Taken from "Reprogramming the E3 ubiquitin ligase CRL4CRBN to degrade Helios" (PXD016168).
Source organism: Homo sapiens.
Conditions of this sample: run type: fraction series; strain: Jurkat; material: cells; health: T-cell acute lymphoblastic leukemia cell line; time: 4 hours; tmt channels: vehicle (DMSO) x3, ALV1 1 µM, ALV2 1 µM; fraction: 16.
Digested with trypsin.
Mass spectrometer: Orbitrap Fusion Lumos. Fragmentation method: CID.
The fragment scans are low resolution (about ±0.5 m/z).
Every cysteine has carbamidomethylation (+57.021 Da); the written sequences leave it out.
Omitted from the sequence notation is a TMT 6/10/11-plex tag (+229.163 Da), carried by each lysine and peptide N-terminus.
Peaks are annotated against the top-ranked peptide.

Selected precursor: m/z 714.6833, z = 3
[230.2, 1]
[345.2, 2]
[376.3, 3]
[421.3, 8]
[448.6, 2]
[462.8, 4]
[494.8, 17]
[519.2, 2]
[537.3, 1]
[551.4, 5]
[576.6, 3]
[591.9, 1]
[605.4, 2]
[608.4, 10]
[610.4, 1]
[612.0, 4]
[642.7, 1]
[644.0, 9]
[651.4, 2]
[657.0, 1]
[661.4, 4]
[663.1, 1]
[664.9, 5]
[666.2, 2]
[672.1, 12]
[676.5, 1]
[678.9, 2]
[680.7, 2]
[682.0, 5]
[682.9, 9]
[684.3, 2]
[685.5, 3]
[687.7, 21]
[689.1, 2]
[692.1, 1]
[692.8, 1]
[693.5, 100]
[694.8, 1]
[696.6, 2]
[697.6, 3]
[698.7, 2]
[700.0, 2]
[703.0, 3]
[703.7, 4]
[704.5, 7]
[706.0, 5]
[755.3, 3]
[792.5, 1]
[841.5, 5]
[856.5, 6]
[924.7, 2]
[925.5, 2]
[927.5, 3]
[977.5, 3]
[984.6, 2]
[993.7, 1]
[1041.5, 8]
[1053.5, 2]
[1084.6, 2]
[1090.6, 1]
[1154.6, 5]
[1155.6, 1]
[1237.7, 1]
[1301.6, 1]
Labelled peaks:
y6 755.3
y7 856.5
y8 927.5
y9 1041.5
y10 1154.6
y11 1301.6
b3 605.4
b4 704.5
b5 841.5
b5^2 421.3
b6^2 494.8
b7^2 551.4
b9^2 644.0
b10-18^2 685.5
y5 or b8^2 608.4
y10 isotope 1155.6
Possible sequences:
1) VEFVHM[Oxidation]LNATM[Oxidation]CATTR [99%]
Modified residues: oxidation on M6 and oxidation on M11; Elemental formula: C87[13C]4H149N24[15N]O28S3; Monoisotopic mass: 2141.0271 Da; Error: +0.5 ppm; Intensity explained: 28%; From protein: Serine--tRNA ligase, cytoplasmic (SARS1, P49591); Residues: 420-435; Residues whose order the peaks leave open: V1-F3, M11-R16